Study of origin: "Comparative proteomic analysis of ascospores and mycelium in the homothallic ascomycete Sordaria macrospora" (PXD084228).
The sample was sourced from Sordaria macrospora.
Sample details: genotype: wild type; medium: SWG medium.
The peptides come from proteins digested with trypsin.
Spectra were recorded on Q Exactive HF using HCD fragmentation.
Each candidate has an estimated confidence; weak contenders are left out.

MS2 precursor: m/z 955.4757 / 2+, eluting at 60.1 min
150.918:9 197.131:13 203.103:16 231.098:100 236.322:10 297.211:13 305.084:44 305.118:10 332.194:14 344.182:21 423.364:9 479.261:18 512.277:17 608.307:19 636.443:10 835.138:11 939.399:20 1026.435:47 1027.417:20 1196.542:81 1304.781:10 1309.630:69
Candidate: TEIASVLGLSSEDEFNAK
Reliability: secure
Runners-up: none
Mods: none | Monoisotopic mass: 1908.9317 Da | Explained intensity: 70% | Cleavages seen: 9 of 17 | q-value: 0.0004 | From protein: Galactokinase (SMACR_03772, A0A8S8ZGU7) | Position in protein: 353-370 | Measured neutral mass: 1908.937 Da
Peak annotations:
332.194	y3
479.261	y4
608.307	y5
939.399	y8
1026.435	y9
1196.542	y11
1309.630	y12
231.098	b2
344.182	b3
203.103	a2